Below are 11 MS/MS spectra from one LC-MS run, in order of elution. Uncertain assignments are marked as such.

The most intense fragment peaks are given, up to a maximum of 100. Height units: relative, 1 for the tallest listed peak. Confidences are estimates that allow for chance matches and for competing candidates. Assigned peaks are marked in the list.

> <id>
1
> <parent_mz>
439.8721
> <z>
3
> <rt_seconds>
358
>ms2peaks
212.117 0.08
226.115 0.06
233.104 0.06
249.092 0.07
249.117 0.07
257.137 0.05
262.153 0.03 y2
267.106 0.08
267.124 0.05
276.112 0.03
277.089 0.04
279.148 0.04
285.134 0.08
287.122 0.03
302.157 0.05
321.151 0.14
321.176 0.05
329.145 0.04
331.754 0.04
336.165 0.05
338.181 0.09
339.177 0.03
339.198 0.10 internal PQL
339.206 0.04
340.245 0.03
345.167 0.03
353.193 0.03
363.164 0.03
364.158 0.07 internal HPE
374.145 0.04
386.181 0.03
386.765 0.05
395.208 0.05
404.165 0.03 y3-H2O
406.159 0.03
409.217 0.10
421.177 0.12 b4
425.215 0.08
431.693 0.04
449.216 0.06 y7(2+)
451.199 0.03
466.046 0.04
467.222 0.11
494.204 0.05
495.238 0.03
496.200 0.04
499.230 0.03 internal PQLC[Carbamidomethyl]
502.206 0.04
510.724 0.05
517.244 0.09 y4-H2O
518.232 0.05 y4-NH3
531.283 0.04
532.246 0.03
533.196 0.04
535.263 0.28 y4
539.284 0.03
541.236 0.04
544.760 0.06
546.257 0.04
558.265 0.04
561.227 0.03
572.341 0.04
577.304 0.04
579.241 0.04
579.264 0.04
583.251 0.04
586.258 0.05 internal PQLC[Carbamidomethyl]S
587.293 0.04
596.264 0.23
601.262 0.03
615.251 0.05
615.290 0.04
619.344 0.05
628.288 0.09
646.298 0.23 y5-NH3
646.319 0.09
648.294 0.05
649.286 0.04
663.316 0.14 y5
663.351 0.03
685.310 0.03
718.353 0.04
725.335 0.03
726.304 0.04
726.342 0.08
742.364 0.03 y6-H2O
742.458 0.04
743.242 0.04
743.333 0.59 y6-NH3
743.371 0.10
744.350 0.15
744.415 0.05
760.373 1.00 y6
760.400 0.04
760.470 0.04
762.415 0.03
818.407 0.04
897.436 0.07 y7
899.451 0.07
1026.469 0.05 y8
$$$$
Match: GHPEHPQLC[Carbamidomethyl]SR [75%]; or something else [25%]

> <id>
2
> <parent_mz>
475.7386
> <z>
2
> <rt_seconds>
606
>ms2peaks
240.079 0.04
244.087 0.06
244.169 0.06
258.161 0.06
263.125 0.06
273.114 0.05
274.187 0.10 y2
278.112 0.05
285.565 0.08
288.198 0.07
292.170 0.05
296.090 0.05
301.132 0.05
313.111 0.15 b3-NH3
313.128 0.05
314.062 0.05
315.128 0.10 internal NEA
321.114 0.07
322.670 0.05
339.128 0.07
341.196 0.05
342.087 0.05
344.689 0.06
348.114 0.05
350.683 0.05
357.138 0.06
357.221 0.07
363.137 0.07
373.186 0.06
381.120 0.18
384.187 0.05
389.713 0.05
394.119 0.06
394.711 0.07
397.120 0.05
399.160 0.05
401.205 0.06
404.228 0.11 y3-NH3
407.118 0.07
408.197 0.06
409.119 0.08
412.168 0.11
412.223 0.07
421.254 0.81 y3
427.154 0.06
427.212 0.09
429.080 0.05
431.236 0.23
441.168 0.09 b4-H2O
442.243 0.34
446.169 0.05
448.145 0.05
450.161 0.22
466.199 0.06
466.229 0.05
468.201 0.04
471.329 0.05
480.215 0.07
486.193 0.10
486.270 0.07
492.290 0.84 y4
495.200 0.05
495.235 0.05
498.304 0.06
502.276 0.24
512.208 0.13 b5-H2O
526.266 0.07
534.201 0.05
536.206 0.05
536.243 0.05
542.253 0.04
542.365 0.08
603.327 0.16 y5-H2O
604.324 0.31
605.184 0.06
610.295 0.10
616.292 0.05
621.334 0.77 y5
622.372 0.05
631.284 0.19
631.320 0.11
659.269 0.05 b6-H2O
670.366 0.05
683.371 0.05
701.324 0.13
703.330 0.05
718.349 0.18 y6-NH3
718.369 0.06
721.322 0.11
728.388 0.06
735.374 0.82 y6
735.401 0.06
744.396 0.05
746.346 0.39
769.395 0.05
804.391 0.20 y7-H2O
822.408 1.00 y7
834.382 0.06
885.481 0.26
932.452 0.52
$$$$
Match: QSNEAFVR [98%]

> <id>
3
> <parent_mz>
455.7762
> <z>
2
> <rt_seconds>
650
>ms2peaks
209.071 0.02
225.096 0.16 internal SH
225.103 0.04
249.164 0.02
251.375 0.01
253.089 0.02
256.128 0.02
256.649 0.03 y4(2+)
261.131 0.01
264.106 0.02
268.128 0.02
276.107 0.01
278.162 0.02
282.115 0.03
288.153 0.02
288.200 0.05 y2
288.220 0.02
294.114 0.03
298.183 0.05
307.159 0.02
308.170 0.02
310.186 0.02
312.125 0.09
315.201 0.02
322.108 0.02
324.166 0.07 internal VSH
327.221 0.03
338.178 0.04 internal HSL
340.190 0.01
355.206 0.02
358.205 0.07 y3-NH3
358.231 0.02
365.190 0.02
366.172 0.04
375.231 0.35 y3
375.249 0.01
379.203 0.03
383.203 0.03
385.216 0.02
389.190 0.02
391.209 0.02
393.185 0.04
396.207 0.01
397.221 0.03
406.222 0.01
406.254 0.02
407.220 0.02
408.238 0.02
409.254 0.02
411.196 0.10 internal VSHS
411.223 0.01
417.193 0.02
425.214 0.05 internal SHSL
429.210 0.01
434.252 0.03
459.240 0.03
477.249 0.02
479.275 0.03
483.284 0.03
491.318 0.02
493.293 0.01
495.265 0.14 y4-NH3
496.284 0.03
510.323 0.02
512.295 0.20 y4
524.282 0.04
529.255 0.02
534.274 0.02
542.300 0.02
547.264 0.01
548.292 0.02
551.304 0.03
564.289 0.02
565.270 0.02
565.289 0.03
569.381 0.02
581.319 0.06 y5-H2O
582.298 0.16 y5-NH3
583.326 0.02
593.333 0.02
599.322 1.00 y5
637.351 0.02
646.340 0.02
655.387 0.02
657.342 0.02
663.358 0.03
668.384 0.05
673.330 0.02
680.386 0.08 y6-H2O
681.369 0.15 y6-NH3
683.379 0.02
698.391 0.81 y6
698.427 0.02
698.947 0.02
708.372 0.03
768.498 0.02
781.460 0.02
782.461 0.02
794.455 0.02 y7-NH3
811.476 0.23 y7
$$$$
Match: VLVSHSLR [95%]

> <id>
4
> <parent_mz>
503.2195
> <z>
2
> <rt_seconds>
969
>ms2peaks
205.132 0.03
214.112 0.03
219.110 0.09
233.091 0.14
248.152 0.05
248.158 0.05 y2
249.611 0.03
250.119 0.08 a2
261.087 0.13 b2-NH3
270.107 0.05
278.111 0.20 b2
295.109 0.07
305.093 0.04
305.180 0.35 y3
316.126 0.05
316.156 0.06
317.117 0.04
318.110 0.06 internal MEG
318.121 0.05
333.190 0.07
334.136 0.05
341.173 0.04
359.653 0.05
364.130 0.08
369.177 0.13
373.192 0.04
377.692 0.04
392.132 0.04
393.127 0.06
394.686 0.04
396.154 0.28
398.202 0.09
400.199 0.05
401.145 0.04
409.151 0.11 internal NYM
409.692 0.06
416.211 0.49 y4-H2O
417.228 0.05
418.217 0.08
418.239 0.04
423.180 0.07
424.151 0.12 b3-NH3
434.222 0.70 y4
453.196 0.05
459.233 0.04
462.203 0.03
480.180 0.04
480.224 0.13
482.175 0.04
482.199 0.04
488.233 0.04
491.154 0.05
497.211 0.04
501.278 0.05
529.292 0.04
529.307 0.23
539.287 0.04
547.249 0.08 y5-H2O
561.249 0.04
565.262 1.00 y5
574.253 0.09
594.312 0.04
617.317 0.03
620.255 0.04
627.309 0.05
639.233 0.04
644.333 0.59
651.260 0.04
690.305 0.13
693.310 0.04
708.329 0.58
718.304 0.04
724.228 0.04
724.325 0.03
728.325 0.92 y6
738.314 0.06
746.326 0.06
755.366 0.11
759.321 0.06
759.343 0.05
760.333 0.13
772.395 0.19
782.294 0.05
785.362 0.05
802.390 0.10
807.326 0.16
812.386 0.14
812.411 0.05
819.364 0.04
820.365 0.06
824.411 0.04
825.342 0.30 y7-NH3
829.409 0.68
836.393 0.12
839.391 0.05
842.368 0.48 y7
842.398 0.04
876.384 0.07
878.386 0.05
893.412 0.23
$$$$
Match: YNYMEGTK [98%]

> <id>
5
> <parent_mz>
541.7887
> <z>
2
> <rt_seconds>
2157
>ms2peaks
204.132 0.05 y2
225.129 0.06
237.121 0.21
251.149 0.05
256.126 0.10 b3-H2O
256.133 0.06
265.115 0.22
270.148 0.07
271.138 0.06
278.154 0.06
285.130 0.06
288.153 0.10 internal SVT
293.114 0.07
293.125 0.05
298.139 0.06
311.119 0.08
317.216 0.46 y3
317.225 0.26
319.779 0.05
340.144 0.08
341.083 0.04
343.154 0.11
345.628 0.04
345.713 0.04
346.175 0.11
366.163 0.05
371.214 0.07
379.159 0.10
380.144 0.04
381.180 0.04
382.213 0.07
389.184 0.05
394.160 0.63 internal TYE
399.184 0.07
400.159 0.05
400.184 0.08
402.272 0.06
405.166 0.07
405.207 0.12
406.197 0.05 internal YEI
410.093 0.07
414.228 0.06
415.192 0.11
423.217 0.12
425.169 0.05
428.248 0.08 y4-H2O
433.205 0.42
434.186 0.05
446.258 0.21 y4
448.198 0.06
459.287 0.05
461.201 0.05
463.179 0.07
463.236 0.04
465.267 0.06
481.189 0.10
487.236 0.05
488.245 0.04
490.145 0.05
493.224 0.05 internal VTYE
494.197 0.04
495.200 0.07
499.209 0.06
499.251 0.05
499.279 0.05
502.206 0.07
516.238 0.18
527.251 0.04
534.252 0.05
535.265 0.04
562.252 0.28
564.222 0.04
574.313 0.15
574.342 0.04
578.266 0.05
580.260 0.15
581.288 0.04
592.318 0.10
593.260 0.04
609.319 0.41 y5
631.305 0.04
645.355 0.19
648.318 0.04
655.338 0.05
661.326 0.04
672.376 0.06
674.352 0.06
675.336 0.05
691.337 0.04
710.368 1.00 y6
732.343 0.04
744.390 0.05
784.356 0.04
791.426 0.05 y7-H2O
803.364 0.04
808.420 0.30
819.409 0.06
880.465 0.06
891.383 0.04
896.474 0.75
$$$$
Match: SVSVTYEIGK [98%]

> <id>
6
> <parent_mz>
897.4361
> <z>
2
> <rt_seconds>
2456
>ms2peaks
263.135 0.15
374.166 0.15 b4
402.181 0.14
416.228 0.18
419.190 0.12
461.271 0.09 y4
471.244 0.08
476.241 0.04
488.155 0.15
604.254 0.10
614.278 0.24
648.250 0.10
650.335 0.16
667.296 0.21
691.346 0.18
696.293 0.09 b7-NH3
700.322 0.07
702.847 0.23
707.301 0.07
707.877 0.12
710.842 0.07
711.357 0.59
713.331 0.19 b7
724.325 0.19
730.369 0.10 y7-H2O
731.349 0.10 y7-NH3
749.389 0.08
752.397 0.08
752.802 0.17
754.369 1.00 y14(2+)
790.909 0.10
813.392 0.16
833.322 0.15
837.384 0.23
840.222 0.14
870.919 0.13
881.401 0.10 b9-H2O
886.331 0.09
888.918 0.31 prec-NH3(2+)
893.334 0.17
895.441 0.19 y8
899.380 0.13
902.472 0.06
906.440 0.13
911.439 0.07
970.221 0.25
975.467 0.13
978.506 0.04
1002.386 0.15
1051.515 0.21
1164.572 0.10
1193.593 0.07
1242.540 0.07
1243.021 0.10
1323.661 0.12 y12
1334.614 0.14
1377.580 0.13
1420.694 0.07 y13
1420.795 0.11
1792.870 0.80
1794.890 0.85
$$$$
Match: SAQSPNQSVFGTENLSK [90%]

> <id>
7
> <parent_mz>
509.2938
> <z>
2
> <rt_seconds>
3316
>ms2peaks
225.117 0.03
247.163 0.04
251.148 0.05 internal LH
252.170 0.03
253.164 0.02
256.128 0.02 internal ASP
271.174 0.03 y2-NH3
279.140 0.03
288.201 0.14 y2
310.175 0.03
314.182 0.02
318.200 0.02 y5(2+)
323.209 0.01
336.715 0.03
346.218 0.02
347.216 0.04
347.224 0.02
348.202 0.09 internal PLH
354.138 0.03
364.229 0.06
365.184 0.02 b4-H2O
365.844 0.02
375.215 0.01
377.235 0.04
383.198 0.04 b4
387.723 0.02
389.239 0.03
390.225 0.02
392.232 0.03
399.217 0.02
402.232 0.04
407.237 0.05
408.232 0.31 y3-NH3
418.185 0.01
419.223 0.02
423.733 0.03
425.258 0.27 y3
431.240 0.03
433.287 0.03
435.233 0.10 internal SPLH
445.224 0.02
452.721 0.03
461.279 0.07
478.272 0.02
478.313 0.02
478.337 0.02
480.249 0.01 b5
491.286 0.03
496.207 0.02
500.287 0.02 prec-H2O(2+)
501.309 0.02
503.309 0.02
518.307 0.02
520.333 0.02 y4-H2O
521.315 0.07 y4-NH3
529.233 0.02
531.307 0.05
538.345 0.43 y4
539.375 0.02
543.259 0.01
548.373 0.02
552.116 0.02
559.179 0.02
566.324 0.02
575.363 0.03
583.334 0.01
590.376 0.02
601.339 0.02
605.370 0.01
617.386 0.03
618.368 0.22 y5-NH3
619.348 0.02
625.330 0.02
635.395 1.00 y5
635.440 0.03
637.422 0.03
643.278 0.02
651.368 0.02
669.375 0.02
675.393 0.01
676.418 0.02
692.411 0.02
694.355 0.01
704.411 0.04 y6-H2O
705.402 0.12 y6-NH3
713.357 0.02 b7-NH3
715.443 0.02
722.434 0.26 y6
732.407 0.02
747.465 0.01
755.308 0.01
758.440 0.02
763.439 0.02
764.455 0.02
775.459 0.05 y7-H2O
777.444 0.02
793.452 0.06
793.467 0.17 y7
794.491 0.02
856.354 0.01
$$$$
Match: [Gln->pyro-Glu]-QLASPLHLR [90%]

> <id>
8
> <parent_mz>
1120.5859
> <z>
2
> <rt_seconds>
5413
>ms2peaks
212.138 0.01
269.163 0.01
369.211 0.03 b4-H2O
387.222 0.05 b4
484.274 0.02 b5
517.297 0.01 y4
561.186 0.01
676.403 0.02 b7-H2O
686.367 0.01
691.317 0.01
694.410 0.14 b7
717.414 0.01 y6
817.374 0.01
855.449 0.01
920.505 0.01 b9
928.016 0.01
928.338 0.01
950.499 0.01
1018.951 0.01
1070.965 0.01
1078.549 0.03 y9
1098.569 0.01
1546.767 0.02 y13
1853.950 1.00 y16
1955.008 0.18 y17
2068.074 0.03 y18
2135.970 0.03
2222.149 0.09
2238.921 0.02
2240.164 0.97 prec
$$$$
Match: ATITPPLPEEIETMTVEQLK [90%]

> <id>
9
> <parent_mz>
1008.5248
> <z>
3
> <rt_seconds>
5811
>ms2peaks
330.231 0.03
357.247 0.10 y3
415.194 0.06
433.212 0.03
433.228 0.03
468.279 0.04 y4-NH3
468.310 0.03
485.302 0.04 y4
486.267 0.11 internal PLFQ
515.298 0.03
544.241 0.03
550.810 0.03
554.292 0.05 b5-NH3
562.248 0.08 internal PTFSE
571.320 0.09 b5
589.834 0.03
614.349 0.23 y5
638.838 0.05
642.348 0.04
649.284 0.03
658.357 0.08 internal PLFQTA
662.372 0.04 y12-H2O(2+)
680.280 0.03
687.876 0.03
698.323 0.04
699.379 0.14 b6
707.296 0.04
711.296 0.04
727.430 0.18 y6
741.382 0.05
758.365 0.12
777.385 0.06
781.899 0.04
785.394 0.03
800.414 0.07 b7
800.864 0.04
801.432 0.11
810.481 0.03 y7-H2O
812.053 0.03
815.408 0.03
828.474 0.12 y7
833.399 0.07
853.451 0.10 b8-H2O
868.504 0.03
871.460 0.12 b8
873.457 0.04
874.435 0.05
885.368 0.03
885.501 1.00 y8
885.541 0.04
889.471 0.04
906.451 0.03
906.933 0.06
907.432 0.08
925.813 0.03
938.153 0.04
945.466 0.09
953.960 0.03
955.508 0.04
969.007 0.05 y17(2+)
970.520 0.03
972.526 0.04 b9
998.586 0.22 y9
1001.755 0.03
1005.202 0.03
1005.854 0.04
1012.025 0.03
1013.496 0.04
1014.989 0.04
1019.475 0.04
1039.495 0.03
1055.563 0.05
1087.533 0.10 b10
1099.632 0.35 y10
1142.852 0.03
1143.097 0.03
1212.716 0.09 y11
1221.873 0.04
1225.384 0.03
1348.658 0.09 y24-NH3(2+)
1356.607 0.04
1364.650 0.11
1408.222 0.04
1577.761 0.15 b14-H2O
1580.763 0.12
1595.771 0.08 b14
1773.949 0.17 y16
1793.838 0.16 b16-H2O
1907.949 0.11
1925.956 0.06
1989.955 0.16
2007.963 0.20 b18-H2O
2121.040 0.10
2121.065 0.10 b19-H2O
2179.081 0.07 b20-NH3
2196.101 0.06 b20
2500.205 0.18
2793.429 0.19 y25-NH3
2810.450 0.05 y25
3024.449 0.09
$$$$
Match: NVPLFQTATDYPTFSELTIGTLEQPLK [99%]

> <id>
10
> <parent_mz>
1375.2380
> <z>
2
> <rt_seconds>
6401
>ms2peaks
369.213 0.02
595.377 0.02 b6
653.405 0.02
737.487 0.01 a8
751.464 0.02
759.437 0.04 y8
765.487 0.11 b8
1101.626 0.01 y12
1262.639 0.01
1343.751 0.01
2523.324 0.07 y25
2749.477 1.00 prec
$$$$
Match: ILPTAVGLPM[Oxidation]EFSLYTAAVAAASVNVK [60%]; or something else [40%]

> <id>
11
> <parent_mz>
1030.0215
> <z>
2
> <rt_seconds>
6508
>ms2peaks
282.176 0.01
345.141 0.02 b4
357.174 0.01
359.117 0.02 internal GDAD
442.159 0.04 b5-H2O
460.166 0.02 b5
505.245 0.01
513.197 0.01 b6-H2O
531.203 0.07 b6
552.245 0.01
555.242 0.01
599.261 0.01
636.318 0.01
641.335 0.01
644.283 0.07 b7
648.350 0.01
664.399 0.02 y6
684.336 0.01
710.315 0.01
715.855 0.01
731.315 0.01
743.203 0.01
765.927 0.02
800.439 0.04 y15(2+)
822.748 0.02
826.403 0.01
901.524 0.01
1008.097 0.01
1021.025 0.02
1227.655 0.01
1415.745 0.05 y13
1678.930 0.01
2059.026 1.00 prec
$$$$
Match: TGDADAITVDAEHVYLAGLK [90%]

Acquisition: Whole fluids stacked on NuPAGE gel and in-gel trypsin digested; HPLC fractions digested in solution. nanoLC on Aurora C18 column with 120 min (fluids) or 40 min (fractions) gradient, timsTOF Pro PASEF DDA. The proteins were cleaved with trypsin. The experiment used timsTOF Pro as its mass spectrometer.